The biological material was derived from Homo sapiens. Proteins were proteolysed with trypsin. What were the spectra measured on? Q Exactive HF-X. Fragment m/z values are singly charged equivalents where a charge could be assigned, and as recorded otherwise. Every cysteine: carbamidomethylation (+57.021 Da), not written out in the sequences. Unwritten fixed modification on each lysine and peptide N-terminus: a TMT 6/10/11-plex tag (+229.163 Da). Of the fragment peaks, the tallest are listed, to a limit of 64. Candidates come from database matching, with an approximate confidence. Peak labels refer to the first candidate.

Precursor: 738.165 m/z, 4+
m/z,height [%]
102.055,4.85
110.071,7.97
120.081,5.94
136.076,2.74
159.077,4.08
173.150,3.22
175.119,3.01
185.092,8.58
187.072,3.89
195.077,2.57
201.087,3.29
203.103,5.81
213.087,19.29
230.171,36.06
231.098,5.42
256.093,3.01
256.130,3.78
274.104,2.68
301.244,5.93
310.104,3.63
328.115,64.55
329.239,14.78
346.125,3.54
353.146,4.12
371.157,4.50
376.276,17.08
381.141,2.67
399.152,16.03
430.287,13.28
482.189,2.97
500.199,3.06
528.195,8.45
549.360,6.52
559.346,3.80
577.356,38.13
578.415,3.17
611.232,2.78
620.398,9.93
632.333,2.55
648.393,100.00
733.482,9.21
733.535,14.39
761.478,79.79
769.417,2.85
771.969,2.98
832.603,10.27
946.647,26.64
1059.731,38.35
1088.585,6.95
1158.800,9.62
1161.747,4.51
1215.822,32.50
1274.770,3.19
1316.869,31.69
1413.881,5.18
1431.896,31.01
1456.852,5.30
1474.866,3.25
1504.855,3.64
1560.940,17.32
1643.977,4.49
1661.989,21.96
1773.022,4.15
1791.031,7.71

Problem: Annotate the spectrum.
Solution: immonium E 102.055 | immonium F 120.081 | TG internal 159.077 | PD-CO internal 185.092 | DA internal 187.072 | AE internal 201.087 | ET-CO internal 203.103 | PD internal 213.087 | whole tag 230.171 | ET internal 231.098 | DTG-H2O internal 256.093 | DTG internal 274.104 | a1 301.244 | PDD internal 328.115 | b1 329.239 | TED internal 346.125 | y1 376.276 | PDDA internal 399.152 | b2 430.287 | PDDAE internal 528.195 | a3 549.360 | b3-H2O 559.346 | b3 577.356 | a4 620.398 | b4 648.393 | a5 733.482 | y2 733.535 | b5 761.478 | y10-H2O++ 771.969 | y3 832.603 | y4 946.647 | y5 1059.731 | b8 1088.585 | y6 1158.800 | y7 1215.822 | y8 1316.869 | y9-H2O 1413.881 | y9 1431.896 | y10 1560.940 | y11-H2O 1643.977 | y11 1661.989 | y12-H2O 1773.022 | y12 1791.031

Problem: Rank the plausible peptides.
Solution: VTFALPDDAETEDTGVLNVKK
Posterior probability: 99%
Next best: nothing close

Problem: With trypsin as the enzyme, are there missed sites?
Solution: 1 found, after K20.

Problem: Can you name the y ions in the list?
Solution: y1, y2, y3, y4, y5, y6, y7, y8, y9, y10, y11 and y12.

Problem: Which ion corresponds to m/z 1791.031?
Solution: What appears at m/z 1791.031 is y12, namely the last 12 residues (ETEDTGVLNVKK), charge 1+.

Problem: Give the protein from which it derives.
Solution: U3 small nucleolar ribonucleoprotein protein MPP10 (MPHOSPH10, O00566), residues 331 to 351.